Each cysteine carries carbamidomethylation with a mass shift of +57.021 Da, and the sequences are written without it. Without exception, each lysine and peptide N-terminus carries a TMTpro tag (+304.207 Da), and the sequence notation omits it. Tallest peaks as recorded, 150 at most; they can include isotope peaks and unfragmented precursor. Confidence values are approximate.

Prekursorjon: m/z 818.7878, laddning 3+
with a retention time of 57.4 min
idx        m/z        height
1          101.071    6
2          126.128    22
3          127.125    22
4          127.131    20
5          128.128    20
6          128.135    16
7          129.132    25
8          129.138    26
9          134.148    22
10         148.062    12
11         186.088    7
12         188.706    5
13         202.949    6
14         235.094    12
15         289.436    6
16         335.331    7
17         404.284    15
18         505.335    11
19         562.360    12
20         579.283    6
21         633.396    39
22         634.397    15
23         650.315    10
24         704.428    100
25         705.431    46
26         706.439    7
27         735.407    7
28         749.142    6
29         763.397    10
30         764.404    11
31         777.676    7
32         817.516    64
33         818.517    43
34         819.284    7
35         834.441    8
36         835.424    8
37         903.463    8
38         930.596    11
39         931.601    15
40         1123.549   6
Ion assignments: 148.062 y1, 235.094 y2, 404.284 b1, 505.335 b2, 562.360 b3, 633.396 b4, 704.428 b5, 930.596 b7, 186.088 int. GQ, 579.283 int. PPPGET, 101.071 immonium Q, 126.128 tag reporter, 127.125 tag reporter, 127.131 tag reporter, 128.128 tag reporter, 128.135 tag reporter, 129.132 tag reporter, 129.138 tag reporter, 134.148 tag reporter, 634.397 b4 M+1, 705.431 b5 M+1, 706.439 b5 M+2
Candidates, best first: {"VTGAALIPPPGETALASLGQASE": 0.90}
Mods: only the fixed ones
Matched intensity: 67%
Backbone bonds with an ion: 8 of 22
Protein match: NADH dehydrogenase [ubiquinone] 1 alpha subcomplex assembly factor 3 (Ndufaf3, Q9JKL4)
Organism: Mus musculus
Order not shown by the fragments: P8-A21

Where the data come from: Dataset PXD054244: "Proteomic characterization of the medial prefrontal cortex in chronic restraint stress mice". Source species: Mus musculus. Enzyme: trypsin. Note that the instrument was Orbitrap Fusion Lumos.